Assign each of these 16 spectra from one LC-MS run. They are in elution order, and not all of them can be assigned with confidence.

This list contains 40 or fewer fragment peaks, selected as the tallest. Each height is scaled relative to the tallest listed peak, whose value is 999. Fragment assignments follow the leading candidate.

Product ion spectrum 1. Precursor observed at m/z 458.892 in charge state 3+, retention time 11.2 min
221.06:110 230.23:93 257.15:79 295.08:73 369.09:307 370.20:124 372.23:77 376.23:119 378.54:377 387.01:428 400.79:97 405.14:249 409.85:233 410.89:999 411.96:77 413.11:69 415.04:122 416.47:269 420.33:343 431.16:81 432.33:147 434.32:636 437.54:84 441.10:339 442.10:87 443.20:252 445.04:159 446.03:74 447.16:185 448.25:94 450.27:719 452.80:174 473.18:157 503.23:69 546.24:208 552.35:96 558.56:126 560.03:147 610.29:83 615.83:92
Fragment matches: none made
Best match: unassigned
Measured neutral mass: 1373.654 Da

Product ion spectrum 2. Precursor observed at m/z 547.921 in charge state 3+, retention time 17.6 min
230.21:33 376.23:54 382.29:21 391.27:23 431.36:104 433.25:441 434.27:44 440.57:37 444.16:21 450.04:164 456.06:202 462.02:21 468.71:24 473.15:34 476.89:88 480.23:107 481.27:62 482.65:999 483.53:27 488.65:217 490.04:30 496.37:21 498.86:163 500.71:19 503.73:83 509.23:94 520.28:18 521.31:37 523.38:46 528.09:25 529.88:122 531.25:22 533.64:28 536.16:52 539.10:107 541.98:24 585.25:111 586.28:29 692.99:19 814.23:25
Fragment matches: none made
Best match: unassigned
Measured neutral mass: 1640.741 Da

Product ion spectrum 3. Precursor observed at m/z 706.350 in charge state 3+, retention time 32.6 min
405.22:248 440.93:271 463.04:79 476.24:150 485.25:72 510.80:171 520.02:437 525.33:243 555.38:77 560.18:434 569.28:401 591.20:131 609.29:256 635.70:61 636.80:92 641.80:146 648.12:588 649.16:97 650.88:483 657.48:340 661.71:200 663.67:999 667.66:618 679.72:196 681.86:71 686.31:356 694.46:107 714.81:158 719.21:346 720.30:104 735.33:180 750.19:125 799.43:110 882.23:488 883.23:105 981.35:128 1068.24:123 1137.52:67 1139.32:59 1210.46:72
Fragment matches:
405.22  b6-98^2+
463.04  y5
476.24  b8-98^2+
485.25  b2
520.02  y6
525.33  b8^2+
569.28  b10-98^2+
591.20  y7
609.29  b10-18^2+
648.12  y8
649.16  y8 M+1
650.88  b11-98^2+
686.31  b12-98^2+
714.81  b13-98^2+
719.21  y9
720.30  y9 M+1
735.33  b12^2+
750.19  b14-98^2+
799.43  b14^2+
882.23  y10
883.23  y10 M+1
981.35  y11
1068.24  y12
1137.52  b10-98
1139.32  y13
1210.46  y14
Best match: [TMT6plex]-VRPASS[Phospho]AASVYAGAGGSGSR
Confidence: 60%
Alternative assignments: [TMT6plex]-VRPAS[Phospho]SAASVYAGAGGSGSR (40%)
The doubt is over which residue is modified.
Species: Mus musculus | Measured neutral mass: 2116.028 Da

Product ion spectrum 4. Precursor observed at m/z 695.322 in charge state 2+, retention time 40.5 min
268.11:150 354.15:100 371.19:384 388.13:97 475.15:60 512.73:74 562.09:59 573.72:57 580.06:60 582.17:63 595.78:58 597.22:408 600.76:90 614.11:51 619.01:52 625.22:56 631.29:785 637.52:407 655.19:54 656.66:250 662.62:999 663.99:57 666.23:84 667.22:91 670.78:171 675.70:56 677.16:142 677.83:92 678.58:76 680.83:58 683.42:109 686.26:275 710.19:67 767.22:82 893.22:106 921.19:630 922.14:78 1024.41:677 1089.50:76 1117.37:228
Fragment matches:
268.11  b2-98
354.15  y3-17
371.19  y3
512.73  y9^2+
582.17  b5-98
597.22  y5
686.26  parent-18^2+
710.19  y6
767.22  y7
921.19  b8-98
922.14  b8-98 M+1
1024.41  y9
1117.37  b10-98
Best match: [Acetyl]-S[Phospho]RPC[Carbamidomethyl]GLPEPVR
Confidence: 90%
Alternative assignments: none
Intensity explained: 43% | Species: Mus musculus | Measured neutral mass: 1388.629 Da

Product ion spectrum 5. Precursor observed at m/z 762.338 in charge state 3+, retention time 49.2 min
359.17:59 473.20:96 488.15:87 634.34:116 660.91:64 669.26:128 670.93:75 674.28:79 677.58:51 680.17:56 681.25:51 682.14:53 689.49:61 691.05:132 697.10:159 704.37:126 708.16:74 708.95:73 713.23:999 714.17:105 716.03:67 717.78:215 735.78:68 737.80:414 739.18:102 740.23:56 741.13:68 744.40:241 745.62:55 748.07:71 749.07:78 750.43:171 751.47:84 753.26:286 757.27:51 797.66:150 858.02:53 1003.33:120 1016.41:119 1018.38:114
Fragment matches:
359.17  y3
488.15  y4
634.34  y11^2+
691.05  y12^2+
1003.33  y9
1018.38  b8
Best match: [TMT6plex]-SDVGTSELPS[Phospho]EDDGVEPSR
Confidence: 35%
Alternative assignments: none
Measured neutral mass: 2283.992 Da

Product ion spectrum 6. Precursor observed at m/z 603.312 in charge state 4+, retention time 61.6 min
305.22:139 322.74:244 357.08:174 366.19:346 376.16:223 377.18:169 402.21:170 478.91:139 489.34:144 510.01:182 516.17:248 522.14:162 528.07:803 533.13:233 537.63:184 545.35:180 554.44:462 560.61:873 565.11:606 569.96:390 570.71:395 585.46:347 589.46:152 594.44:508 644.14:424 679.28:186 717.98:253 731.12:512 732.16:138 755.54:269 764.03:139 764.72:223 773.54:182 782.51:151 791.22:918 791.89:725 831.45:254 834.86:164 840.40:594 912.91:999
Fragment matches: none made
Best match: not identified
Measured neutral mass: 2409.219 Da

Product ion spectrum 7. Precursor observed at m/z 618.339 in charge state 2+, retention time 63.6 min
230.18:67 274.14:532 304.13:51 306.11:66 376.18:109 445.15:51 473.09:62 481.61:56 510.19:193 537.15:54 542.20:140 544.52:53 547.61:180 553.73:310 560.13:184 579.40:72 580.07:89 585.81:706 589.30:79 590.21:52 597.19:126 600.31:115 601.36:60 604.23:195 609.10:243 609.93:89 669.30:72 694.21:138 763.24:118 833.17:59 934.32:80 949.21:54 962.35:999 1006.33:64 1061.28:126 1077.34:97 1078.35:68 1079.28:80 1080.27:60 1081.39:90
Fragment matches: none made
Best match: no confident match
Measured neutral mass: 1234.663 Da

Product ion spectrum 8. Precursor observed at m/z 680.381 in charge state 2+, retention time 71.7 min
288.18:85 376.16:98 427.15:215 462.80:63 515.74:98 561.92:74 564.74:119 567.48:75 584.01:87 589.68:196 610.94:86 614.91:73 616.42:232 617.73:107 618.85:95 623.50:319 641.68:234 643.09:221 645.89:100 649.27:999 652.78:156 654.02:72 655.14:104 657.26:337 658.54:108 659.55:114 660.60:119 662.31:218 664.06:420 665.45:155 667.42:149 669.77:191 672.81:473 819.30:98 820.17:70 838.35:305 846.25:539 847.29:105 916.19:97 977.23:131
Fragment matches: none made
Best match: unidentified
Measured neutral mass: 1358.747 Da

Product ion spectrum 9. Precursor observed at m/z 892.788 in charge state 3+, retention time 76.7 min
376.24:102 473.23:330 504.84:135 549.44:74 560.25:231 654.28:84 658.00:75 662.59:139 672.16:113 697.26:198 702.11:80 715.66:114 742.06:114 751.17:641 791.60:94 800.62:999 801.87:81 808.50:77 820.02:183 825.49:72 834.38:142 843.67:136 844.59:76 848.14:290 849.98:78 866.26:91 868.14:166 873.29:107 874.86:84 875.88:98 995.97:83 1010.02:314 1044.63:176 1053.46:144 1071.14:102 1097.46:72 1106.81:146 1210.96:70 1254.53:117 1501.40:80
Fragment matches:
376.24  y1
473.23  y2
504.84  b8-18^2+
549.44  y8^2+
560.25  y3
654.28  b4-18
672.16  b4
697.26  y4
751.17  b5-18
834.38  b15-98^2+
1010.02  b18-98^2+
1053.46  b19-98^2+
1071.14  y19-98^2+
1097.46  y8
1254.53  b10
Best match: [TMT6plex]-HAFSPVASVESAS[Phospho]GETLHSPK[TMT6plex]
Confidence: 30%
Alternative assignments: [TMT6plex]-HAFSPVAS[Phospho]VESASGETLHSPK[TMT6plex] (25%); [TMT6plex]-HAFS[Phospho]PVASVESASGETLHSPK[TMT6plex] (20%); [TMT6plex]-HAFSPVASVES[Phospho]ASGETLHSPK[TMT6plex] (20%)
The doubt is over which residue is modified.
Species: Mus musculus | Measured neutral mass: 2675.342 Da

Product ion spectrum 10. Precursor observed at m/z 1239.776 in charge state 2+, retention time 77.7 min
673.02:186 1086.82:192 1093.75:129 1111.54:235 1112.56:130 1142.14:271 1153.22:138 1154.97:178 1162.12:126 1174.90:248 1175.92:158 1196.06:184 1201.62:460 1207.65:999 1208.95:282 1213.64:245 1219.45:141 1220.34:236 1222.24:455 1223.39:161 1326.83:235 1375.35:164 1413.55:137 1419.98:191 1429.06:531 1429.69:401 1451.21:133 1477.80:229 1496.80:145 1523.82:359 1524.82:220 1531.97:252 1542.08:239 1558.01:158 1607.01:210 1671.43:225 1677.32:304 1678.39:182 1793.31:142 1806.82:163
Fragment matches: none made
Best match: unassigned
Measured neutral mass: 2477.537 Da

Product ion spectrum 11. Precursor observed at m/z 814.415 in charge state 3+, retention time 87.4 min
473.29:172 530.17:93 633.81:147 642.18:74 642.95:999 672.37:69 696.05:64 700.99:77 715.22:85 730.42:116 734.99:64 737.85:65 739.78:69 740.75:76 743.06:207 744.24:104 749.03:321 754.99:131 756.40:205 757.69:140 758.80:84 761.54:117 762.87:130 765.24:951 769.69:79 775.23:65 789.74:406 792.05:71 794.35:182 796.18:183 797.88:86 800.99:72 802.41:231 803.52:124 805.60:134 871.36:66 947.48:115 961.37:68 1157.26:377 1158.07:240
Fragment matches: none made
Best match: none found
Measured neutral mass: 2440.223 Da

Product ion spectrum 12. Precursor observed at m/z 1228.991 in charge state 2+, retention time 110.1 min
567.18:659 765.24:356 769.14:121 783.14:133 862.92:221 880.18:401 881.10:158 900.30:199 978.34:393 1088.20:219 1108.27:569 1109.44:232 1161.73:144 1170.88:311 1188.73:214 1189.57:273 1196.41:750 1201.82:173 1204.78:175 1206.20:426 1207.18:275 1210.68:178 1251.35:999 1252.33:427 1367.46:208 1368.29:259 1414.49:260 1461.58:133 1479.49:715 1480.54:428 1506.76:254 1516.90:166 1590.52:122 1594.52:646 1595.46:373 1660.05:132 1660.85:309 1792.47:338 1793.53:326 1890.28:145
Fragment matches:
567.18  y5
765.24  b5-98
769.14  y7
862.92  b5
880.18  b6-98
881.10  b6-98 M+1
900.30  y8
978.34  b6
1088.20  y10
1108.27  b8-98
1109.44  b8-98 M+1
1206.20  b8
1207.18  b8 M+1
1251.35  y11
1252.33  y11 M+1
1461.58  y13-18
1479.49  y13
1480.54  y13 M+1
1590.52  b12-98
1594.52  y14
1595.46  y14 M+1
1792.47  b14-98
1793.53  b14-98 M+1
Best match: [TMT6plex]-S[Phospho]MGYDDLDYGMMSDYGTAR
Confidence: 90%
Alternative assignments: none
Intensity explained: 68% | Measured neutral mass: 2455.967 Da

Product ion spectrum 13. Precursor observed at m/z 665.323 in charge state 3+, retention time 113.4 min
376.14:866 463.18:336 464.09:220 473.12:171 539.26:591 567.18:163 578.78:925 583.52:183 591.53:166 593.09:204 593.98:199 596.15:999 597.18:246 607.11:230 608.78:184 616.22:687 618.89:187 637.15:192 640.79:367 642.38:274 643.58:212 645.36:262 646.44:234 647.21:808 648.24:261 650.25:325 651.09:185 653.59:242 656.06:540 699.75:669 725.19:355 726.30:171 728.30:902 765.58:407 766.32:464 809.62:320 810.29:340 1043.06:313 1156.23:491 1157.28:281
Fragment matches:
376.14  y1
473.12  b6-98^2+
539.26  y2
578.78  b7^2+
596.15  y3
597.18  y3 M+1
699.75  b9^2+
725.19  y4
726.30  y4 M+1
728.30  b10^2+
810.29  b11^2+
1043.06  b6
1156.23  b7
1157.28  b7 M+1
Best match: [TMT6plex]-SWDS[Phospho]EEILEGYK[TMT6plex]
Confidence: 60%
Alternative assignments: [TMT6plex]-S[Phospho]WDSEEILEGYK[TMT6plex] (30%)
The doubt is over which residue is modified.
Species: Mus musculus | Measured neutral mass: 1992.947 Da

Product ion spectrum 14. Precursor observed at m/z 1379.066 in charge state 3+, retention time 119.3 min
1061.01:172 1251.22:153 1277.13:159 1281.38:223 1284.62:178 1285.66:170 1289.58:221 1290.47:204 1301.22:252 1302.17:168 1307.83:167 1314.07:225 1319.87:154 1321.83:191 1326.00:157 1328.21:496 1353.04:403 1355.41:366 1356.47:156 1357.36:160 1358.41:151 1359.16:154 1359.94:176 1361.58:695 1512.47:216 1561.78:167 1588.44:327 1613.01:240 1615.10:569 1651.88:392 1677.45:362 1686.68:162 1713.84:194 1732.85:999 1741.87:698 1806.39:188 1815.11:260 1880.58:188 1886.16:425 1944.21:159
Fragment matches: none made
Best match: none found
Measured neutral mass: 4134.176 Da

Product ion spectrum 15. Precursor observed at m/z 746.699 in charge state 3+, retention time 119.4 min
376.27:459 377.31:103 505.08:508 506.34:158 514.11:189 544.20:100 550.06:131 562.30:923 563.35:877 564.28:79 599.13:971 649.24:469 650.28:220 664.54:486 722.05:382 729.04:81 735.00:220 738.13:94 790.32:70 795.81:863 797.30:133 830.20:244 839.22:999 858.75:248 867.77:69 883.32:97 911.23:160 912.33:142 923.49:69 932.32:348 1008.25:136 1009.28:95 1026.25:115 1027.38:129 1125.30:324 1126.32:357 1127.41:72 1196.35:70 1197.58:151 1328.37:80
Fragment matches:
376.27  y1
377.31  y1 M+1
505.08  y2
514.11  b8-98^2+
544.20  y3-18
550.06  b9-98^2+
562.30  y3
599.13  b9^2+
649.24  y4
650.28  y4 M+1
664.54  b10^2+
722.05  b11^2+
790.32  b13-98^2+
795.81  b12^2+
830.20  b13-18^2+ or b13-17^2+
839.22  b13^2+
858.75  b14-18^2+ or b14-17^2+
867.77  b14^2+
883.32  b15-98^2+
911.23  y6
932.32  b15^2+
1008.25  b7-18
1009.28  b7-18 M+1
1026.25  b7
1027.38  b8-98
1125.30  b8
1196.35  b9
Best match: [TMT6plex]-S[Phospho]VSENSLVAMDFSGEK[TMT6plex]
Confidence: 40%
Alternative assignments: [TMT6plex]-SVS[Phospho]ENSLVAMDFSGEK[TMT6plex] (40%); [TMT6plex]-SVSENS[Phospho]LVAMDFSGEK[TMT6plex] (20%)
The doubt is over which residue is modified.
Species: Mus musculus | Measured neutral mass: 2237.075 Da

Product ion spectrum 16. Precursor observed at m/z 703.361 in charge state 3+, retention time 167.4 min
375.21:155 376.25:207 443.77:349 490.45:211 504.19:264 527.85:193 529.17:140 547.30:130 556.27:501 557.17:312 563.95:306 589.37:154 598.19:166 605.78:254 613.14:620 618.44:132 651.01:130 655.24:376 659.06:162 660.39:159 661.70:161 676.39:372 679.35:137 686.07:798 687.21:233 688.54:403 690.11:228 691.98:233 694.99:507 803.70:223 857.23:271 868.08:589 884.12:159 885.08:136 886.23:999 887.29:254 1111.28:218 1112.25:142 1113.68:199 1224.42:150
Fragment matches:
490.45  y7-18^2+ or b6-18^2+
527.85  y8^2+ or b7^2+
547.30  b8-18^2+ or y9-18^2+
556.27  y9^2+ or b8^2+
598.19  b9-98^2+
605.78  y10^2+
868.08  b13-98^2+
1111.28  y9
1112.25  y9 M+1
Best match: [TMT6plex]-WVRLNVGGT[Phospho]VFLT[Phospho]TR
Confidence: 40%
Alternative assignments: [TMT6plex]-WVRLNVGGT[Phospho]VFLTT[Phospho]R (10%); [TMT6plex]-WVRLNVGGTVFLT[Phospho]T[Phospho]R (5%)
The doubt is over which residue is modified.
Measured neutral mass: 2107.061 Da

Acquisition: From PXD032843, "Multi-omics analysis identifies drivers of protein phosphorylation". The sample was obtained from Mus musculus. Urea lysis, reduction/alkylation, Lys-C/trypsin digestion, TMT16plex (heart, kidney) or TMT11plex (liver) labelling with pooled reference channel, Fe-NTA phosphopeptide enrichment; nanoLC on Orbitrap Eclipse/Lumos, SPS-MS3, FAIMS. Recorded for this sample: strain: Collaborative Cross strains (mixed in multiplex); material: liver; treatment: fasted 6 hours; extract: Fe-NTA phosphopeptide enrichment; multiplexed samples: male and female mice of 58 Collaborative Cross strains plus pooled reference. Proteolytic enzyme: trypsin. Fragmentation was done with CID. Low-resolution MS/MS; allow 0.5 m/z on fragment masses.